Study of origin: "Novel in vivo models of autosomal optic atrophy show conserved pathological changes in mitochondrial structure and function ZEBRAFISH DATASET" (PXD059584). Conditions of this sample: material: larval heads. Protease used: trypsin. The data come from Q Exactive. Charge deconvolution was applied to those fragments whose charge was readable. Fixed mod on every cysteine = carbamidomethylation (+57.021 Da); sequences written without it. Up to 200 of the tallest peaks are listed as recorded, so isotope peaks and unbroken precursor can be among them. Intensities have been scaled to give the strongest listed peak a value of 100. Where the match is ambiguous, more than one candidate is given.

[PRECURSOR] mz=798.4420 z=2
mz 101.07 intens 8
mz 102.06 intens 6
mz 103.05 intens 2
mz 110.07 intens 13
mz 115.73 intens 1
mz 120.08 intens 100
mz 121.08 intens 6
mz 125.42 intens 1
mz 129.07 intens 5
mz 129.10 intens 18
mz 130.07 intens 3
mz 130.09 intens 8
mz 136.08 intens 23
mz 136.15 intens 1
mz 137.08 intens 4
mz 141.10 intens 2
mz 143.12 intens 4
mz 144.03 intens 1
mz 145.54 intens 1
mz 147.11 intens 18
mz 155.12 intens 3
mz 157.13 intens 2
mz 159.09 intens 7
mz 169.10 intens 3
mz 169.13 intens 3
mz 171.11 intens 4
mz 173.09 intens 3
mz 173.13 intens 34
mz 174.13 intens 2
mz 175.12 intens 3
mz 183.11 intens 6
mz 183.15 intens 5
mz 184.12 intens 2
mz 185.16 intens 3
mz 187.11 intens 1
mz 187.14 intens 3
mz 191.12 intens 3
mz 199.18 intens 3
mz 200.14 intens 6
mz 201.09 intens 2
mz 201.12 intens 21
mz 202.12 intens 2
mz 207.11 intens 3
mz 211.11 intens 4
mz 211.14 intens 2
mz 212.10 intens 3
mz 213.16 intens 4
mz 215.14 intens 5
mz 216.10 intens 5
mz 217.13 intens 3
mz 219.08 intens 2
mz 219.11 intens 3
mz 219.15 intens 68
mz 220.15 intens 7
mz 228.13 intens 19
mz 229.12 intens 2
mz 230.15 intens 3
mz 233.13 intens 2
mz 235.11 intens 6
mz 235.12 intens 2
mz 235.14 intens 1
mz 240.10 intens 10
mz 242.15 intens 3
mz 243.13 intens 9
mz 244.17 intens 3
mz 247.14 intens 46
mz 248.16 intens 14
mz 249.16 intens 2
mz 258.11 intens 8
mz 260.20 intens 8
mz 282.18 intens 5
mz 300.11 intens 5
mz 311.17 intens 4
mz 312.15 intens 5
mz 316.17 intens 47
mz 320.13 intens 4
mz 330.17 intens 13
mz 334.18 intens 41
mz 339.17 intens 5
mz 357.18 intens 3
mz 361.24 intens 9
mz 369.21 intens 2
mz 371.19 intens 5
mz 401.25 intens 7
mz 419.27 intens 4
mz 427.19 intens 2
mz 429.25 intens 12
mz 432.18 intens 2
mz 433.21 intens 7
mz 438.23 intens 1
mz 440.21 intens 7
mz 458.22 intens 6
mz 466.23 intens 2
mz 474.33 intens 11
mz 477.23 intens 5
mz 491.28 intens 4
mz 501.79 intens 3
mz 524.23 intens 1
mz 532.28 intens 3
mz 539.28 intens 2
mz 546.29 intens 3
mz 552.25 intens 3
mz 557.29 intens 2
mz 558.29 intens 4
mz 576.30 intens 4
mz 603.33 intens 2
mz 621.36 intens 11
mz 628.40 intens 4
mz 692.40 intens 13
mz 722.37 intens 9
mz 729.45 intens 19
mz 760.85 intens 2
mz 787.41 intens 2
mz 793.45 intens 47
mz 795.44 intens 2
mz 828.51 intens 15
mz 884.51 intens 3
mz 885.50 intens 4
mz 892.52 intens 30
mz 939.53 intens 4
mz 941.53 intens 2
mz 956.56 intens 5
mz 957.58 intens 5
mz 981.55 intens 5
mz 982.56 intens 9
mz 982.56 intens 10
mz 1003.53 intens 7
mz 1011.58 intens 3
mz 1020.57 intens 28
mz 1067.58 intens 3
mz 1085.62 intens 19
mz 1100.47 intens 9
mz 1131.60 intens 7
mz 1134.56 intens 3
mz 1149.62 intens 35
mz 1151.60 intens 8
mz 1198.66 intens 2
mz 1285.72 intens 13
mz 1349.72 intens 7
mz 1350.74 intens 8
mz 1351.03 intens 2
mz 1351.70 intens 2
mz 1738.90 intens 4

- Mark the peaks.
  147.11: y1+ | 248.16: y2+ | 361.24: y3+ | 474.33: y4+ | 621.36: y5+ | 692.40: y6+ | 793.45: y7+ | 892.52: y8+ | 1020.57: y9+ | 1149.62: y10+ | 1349.72: y12+ | 247.14: b2+ | 334.18: b3+ | 576.30: b5+ | 129.10: y1-H2O+ | 130.09: y1-NH3+ | 230.15: y2-H2O+ | 628.40: y6-CH4SO+ | 729.45: y7-CH4SO+ | 828.51: y8-CH4SO+ | 1003.53: y9-NH3+ | 501.79: y9-H2O++ | 1085.62: y10-CH4SO+ | 1131.60: y10-H2O+ | 316.17: b3-H2O+ | 429.25: b4-H2O+ | 558.29: b5-H2O+ | 219.15: a2+ | 173.09: int(TA) | 173.13: int(SI-CO) | 183.11: int(SI-H2O) | 187.14: int(LT-CO) | 200.14: int(QV-CO) | 201.12: int(SI) | 207.11: int(FS-CO) | 215.14: int(LT) | 219.08: int(AM[Oxidation]) | 228.13: int(QV) | 235.11: int(FS) | 240.10: int(EQ-H2O) | 243.13: int(IE) | 258.11: int(EQ) | 320.13: int(TAM[Oxidation]) | 339.17: int(EQV-H2O) | 357.18: int(EQV) | 371.19: int(IEQ) | 433.21: int(TAM[Oxidation]L) | 458.22: int(SIEQ) | 477.23: int(FSIE) | 101.07: imm. Q | 102.06: imm. E | 120.08: imm. F | 121.08: imm. F M+1 | 174.13: int(SI-CO) M+1 | 184.12: int(SI-H2O) M+1 | 220.15: a2+ M+1

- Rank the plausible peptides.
  VFSIEQVTAM[Oxidation]LLTK
Match confidence: confident, 99%

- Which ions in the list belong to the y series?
  y1, y2, y3, y4, y5, y6, y7, y8, y9, y10 and y12.